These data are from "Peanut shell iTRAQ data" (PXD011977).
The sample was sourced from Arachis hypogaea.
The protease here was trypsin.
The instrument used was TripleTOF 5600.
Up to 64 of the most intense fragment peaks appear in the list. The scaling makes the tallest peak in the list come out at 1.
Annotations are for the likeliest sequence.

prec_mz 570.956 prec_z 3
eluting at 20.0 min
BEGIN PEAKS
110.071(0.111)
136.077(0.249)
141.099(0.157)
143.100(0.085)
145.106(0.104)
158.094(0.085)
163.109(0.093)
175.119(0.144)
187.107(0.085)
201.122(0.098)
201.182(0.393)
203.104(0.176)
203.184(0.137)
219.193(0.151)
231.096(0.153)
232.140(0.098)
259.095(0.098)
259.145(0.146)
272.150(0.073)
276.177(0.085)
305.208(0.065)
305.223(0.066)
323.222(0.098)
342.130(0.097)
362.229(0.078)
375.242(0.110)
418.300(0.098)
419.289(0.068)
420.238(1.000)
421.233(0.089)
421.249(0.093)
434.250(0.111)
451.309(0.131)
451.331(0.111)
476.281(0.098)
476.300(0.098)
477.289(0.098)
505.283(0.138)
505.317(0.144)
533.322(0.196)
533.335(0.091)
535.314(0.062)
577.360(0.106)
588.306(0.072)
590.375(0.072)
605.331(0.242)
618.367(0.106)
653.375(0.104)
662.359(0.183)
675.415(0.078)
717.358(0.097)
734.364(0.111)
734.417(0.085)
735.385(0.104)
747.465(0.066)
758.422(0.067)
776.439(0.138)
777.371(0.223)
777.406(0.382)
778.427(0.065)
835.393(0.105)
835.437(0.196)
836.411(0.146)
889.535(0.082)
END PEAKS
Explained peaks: 175.12 y1 +R, 276.18 y2 +T, 375.24 y3 +V, 476.28 y4 +T, 605.33 y5 +E, 734.36 y6 +E, 835.44 y7 +T, 420.24 b1 +(itraq8)-D, 533.32 b2 +I, 662.36 b3 +E, 777.41 b4 +D, 158.09 y1-NH3, 259.15 y2-NH3, 588.31 y5-NH3, 717.36 y6-NH3, 505.32 a2, 305.21 cleaved tag
Sequences that fit:
1. (itraq8)-DIEDVTEETVTR, secure, 99%
PTMs: an iTRAQ 8-plex tag on the N-terminus
Explained intensity: 39%
Cleavages seen: 11 of 11
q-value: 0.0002
Apparently also in the isolation window: (itraq8)-EAITGIVADSK(itraq8), 3+, precursor 571.33. Ions: 618.37 b3, 653.38 y3, 776.44 b5, 889.54 b6